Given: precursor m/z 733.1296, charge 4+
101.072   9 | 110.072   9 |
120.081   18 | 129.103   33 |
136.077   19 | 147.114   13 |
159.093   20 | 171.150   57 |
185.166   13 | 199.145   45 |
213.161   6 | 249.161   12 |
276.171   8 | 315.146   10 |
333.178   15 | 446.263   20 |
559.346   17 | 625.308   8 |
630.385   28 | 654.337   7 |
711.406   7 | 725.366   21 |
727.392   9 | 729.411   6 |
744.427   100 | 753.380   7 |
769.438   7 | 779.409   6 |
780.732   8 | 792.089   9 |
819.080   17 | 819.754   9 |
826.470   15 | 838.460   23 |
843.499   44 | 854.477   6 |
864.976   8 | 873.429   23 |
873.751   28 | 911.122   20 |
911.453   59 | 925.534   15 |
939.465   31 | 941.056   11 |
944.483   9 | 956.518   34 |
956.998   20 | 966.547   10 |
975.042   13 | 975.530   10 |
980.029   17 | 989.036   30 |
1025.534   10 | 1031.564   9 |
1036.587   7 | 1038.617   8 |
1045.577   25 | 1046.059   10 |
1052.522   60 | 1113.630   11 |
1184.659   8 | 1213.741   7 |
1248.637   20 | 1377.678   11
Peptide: VVLYDGSFHPVDSSELAFKIAASMAFK [0.90]
Precursor mass error: +5.5 ppm; Explained intensity: 37%; Bond coverage: 11 of 26; Observed mass: 2928.489 Da
Peak annotations: 110.07 Imm-H | 120.08 Imm-F | 129.10 y1-H2O | 136.08 Imm-Y | 147.11 y1 | 171.15 a2 | 199.15 b2 | 276.17 y2-H2O | 654.34 y6 | 725.37 y7 | 780.73 y22+++ | 819.08 y23+++ | 838.46 y8 | 873.43 b16++ | 911.12 y25+++ | 911.45 y25+++ iso1 | 956.52 y18++ | 966.55 y9 | 1113.63 y10 | 1184.66 y11
Probable second peptide in the scan: GAWLSTHGELPVEKTLTGVLVNAIIGEK (4+, m/z 733.91): 315.15 b3 | 333.18 y3 | 446.26 y4 | 559.35 y5 | 630.39 y6 | 744.43 y7 | 843.50 y8 | 1052.52 b10

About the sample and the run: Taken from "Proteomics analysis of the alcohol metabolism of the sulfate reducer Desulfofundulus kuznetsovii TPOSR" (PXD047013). In terms of species, the sample is from Desulfofundulus sp. TPOSR. Recorded for this sample: strain: TPOSR (DSM 110707); genome: GCF_011393055.1; material: cells; treatment: lactate (20 mM) as electron donor; time: mid-exponential phase. Proteins were subjected to digestion with trypsin. Data were collected with HCD fragmentation on Orbitrap Exploris 480.